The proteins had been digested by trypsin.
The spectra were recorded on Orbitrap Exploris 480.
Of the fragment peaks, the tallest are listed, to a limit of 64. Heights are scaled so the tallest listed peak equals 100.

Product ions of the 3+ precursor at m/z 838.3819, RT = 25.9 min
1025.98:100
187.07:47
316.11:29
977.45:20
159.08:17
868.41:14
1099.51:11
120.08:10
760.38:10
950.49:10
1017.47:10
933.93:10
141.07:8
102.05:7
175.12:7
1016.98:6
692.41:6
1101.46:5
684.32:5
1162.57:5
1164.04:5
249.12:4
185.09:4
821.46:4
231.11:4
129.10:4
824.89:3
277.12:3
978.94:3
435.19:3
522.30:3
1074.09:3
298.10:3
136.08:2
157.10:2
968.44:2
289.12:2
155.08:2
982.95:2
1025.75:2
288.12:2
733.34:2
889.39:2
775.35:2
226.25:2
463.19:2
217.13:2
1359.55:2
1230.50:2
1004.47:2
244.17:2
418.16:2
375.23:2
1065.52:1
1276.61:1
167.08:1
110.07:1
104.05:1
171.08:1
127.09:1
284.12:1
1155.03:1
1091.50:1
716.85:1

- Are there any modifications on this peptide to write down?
  No, none.

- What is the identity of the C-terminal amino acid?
  Arginine (R).

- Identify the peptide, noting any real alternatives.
  1. GEEFPSMSESRNPDEEGLFTVR, 99%

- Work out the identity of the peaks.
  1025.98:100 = y_18^2+
187.07:47 = b_2
316.11:29 = b_3
977.45:20 = y_17^2+
159.08:17 = a_2
868.41:14 = y_15^2+
1099.51:11 = y_19^2+
120.08:10 = imm F
760.38:10 = y_13^2+
950.49:10 = y_8
1017.47:10 = y_18-NH3^2+
933.93:10 = y_16^2+
141.07:8 = ?
102.05:7 = imm E
175.12:7 = y_1
1016.98:6 = y_18-H2O^2+
692.41:6 = y_6
1101.46:5 = ?
684.32:5 = ?
1162.57:5 = y_10
1164.04:5 = y_20^2+
249.12:4 = int. FT
185.09:4 = int. PS
821.46:4 = y_7
231.11:4 = int. FT-H2O
129.10:4 = ?
824.89:3 = y_14^2+
277.12:3 = int. EF
978.94:3 = ?
435.19:3 = a_4
522.30:3 = y_4
1074.09:3 = ?
298.10:3 = b_3-H2O
136.08:2 = ?
157.10:2 = int. PS-CO
968.44:2 = y_17-H2O^2+
289.12:2 = ?
155.08:2 = ?
982.95:2 = ?
1025.75:2 = ?
288.12:2 = a_3
733.34:2 = y_19^3+
889.39:2 = ?
775.35:2 = ?
226.25:2 = ?
463.19:2 = b_4
217.13:2 = ?
1359.55:2 = ?
1230.50:2 = ?
1004.47:2 = ?
244.17:2 = ?
418.16:2 = ?
375.23:2 = y_3
1065.52:1 = y_9
1276.61:1 = y_11
167.08:1 = int. PS-H2O
110.07:1 = ?
104.05:1 = imm M
171.08:1 = ?
127.09:1 = ?
284.12:1 = ?
1155.03:1 = y_20-H2O^2+
1091.50:1 = ?
716.85:1 = y_12^2+